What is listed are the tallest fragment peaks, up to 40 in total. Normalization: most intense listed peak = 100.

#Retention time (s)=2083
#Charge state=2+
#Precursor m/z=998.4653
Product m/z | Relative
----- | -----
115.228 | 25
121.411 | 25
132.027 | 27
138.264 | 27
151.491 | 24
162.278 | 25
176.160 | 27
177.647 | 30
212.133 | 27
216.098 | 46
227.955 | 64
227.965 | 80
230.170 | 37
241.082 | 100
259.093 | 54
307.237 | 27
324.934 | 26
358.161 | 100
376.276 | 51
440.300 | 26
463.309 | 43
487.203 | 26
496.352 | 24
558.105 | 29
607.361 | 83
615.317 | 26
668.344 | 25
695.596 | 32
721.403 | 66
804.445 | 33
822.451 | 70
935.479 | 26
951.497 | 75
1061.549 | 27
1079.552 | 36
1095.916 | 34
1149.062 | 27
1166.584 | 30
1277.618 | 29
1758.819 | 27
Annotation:
mz,ion
376.276,y1
463.309,y2
607.361,y4
721.403,y5
822.451,y6
951.497,y7
1079.552,y8
1166.584,y9
259.093,b2
358.161,b3
487.203,b4
804.445,y6-H2O
1061.549,y8-H2O
1277.618,y10-NH3
241.082,b2-H2O
216.098,int SQ
230.170,tag ion
Sequence: [Acetyl]-SEVESQQSQETNGSSK[TMT6plex]
Probability: 99%
Modified residues: acetylation on the N-terminus and a TMT 6/10/11-plex tag on K16 | Chemical formula: C76[13C]4H131N22[15N]O36 | Calculated monoisotopic mass: 1994.9232 Da | Bond coverage: 11 of 15 | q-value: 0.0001 | Protein match: Chloride intracellular channel Clic (Clic, Q9VY78) | Location: 2-17

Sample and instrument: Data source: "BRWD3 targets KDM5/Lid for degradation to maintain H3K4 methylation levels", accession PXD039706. Sample species: Drosophila melanogaster. Sample details: material: embryos; time: 18-24 h after egg laying; extract: anti-HA immunoprecipitation; mixed conditions: BRWD3-HA IP and Oregon-R control IP, 3 replicates each. Enzyme used for proteolysis: trypsin. For these measurements the instrument was Orbitrap Fusion and fragmentation was done by HCD.